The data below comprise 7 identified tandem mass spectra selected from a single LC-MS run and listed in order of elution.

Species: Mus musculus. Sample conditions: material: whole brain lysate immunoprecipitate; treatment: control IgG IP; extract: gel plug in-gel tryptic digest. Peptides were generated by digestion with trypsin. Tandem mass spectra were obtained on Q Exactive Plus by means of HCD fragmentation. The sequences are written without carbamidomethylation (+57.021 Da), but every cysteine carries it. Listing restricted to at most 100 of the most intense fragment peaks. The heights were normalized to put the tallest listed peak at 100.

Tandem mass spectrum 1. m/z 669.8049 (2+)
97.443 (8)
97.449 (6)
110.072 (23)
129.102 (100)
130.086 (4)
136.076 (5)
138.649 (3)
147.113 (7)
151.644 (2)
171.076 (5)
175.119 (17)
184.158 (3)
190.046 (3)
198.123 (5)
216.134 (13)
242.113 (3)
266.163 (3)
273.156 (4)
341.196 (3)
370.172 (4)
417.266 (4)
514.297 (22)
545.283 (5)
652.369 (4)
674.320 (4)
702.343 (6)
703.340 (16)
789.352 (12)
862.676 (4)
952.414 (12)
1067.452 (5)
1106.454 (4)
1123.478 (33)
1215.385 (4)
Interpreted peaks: 147.113 -> y1, 341.196 -> y3, 545.283 -> y5, 674.320 -> y6, 789.352 -> y7, 952.414 -> y8, 1123.478 -> y10, 216.134 -> b2, 273.156 -> b3, 129.102 -> y1-H2O, 130.086 -> y1-NH3, 266.163 -> y2-H2O, 1106.454 -> y10-NH3, 198.123 -> b2-H2O, 370.172 -> b4-NH3, 110.072 -> Imm-H, 136.076 -> Imm-Y
Candidates, best first:
1. SKGNYDEGFGHK - almost certain
Mods: none
Explained intensity: 68%
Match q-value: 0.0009

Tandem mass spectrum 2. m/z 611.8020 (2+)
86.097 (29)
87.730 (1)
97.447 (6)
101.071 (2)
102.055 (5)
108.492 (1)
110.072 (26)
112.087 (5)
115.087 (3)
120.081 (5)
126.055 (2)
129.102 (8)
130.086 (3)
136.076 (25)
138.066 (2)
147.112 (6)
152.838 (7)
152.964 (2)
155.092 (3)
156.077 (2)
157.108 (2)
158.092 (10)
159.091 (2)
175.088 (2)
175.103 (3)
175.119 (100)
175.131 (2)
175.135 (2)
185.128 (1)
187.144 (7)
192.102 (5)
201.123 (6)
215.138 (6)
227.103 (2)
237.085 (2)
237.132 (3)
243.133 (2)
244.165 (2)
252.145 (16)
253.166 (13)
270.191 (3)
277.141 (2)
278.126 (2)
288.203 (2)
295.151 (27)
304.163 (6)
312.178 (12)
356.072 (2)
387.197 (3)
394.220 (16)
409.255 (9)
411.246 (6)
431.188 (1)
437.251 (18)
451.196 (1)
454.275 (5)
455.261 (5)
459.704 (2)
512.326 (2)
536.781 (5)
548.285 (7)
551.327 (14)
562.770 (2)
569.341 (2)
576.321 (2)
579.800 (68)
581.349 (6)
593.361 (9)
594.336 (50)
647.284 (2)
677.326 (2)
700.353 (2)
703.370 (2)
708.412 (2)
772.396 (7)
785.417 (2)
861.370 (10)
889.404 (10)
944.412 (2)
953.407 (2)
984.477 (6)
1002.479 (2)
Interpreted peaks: 175.119 -> y1, 304.163 -> y2, 451.196 -> y3, 953.407 -> y7, 270.191 -> b2, 512.326 -> b4, 772.396 -> b6, 157.108 -> y1-H2O, 158.092 -> y1-NH3, 387.197 -> y3-CH4SO, 647.284 -> y5-CH4SO, 889.404 -> y7-CH4SO, 253.166 -> b2-NH3, 984.477 -> b8-CH4SO, 579.800 -> precursor-CH4SO^2+, 86.097 -> Imm-L/I, 102.055 -> Imm-E, 112.087 -> Imm-R-NH3
Candidates, best first:
1. LRLEMEM(ox)ER - highly likely
Mods: oxidation on M7
Explained intensity: 41%
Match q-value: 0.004

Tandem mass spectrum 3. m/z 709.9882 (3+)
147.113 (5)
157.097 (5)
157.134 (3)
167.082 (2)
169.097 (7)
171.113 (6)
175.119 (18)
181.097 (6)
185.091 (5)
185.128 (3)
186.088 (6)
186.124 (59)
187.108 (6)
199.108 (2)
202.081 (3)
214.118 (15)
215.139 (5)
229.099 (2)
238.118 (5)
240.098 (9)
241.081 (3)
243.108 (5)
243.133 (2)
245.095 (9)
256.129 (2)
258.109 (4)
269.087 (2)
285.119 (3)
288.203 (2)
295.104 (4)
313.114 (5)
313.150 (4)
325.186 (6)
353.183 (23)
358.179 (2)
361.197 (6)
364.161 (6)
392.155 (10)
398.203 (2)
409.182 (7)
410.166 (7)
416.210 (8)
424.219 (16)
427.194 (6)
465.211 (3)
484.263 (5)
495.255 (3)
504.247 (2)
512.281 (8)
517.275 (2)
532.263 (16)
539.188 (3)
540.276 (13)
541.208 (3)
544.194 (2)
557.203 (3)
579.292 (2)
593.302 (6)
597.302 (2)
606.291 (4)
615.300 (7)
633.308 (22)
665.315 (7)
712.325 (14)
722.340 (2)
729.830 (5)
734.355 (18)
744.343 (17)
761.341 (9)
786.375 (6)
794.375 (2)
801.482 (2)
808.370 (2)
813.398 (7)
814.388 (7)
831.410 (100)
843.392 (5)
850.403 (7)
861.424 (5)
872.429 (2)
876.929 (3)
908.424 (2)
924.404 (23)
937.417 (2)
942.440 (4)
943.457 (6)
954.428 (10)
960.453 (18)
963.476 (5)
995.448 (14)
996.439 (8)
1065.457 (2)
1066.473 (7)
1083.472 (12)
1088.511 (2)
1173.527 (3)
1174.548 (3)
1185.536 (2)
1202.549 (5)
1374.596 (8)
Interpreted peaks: 175.119 -> y1, 484.263 -> y4, 615.300 -> y5, 744.343 -> y6, 872.429 -> y7, 1173.527 -> y10, 665.315 -> y12^2+, 729.830 -> y13^2+, 786.375 -> y14^2+, 908.424 -> y16^2+, 313.114 -> b4, 410.166 -> b5, 557.203 -> b6, 597.302 -> y5-H2O, 364.161 -> y6-NH3^2+, 295.104 -> b4-H2O, 392.155 -> b5-H2O, 539.188 -> b6-H2O, 606.291 -> b7-CH4SO, 937.417 -> b10-H2O, 285.119 -> a4
Candidates, best first:
1. (pyro)-QGGSPM(ox)IEGVDDAKEMAHTR - highly likely
Mods: cyclisation to pyroglutamate on the N-terminus and oxidation on M6
Explained intensity: 15%
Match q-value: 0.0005

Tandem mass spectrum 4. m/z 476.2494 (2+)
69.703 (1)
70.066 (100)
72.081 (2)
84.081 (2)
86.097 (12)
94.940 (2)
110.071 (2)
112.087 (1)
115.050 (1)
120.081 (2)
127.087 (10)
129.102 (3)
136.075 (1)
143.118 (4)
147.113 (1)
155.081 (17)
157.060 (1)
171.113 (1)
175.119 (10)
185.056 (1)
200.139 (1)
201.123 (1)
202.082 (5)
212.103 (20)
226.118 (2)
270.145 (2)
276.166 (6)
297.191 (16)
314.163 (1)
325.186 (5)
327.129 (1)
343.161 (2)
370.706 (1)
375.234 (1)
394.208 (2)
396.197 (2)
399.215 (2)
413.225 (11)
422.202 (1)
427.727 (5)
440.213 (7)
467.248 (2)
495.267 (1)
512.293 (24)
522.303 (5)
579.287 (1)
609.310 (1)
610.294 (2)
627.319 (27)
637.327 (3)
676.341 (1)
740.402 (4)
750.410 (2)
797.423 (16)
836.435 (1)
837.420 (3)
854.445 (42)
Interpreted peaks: 175.119 -> y1, 375.234 -> y3, 522.303 -> y4, 637.327 -> y5, 750.410 -> y6, 202.082 -> b2, 185.056 -> b2-NH3, 467.248 -> precursor-H2O^2+, 86.097 -> Imm-L/I, 112.087 -> Imm-R-NH3, 120.081 -> Imm-F
Candidates, best first:
1. SNLDFSIR - highly likely
Mods: none
Explained intensity: 11%
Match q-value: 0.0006

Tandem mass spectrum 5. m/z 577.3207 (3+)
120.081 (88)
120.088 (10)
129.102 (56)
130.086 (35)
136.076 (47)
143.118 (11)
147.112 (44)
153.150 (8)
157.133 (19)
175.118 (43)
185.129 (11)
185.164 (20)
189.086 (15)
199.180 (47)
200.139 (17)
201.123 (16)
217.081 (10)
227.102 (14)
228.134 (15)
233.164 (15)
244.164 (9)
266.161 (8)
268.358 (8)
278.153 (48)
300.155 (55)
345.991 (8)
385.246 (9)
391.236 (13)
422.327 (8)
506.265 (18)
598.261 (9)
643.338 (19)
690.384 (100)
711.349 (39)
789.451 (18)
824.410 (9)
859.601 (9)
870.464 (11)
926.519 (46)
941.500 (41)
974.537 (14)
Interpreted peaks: 147.112 -> y1, 278.153 -> y2, 391.236 -> y3, 506.265 -> y4, 690.384 -> y6, 789.451 -> y7, 974.537 -> y10, 266.161 -> b2, 643.338 -> b5, 870.464 -> b8, 941.500 -> b9, 129.102 -> y1-H2O, 130.086 -> y1-NH3, 157.133 -> internal-LA-CO, 185.129 -> internal-LA, 228.134 -> internal-LGG, 300.155 -> internal-LAD, 120.081 -> Imm-F
Candidates, best first:
1. KHMVFLGGAVLADIMK - almost certain
Mods: none
Explained intensity: 59%
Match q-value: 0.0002

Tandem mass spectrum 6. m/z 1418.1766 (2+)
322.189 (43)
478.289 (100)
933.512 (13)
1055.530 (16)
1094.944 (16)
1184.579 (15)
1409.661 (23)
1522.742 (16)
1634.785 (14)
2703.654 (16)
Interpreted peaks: 322.189 -> y2, 478.289 -> y3, 1522.742 -> y12, 1055.530 -> b9, 1184.579 -> b10, 1634.785 -> y13-NH3, 1409.661 -> precursor-NH3^2+
Candidates, best first:
1. IAQLEEELEEEQSNMELLNDRFR - highly likely
Mods: none
Explained intensity: 83%
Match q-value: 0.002

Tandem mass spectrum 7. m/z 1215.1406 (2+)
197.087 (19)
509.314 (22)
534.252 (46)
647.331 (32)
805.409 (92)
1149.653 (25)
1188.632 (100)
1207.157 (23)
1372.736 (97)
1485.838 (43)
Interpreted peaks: 534.252 -> y5, 647.331 -> y6, 805.409 -> y8, 1188.632 -> y12, 1372.736 -> y14, 1485.838 -> y15
Candidates, best first:
1. EGISINCGLLALGNVISALGDQSK - highly likely
Mods: only the fixed ones
Explained intensity: 82%
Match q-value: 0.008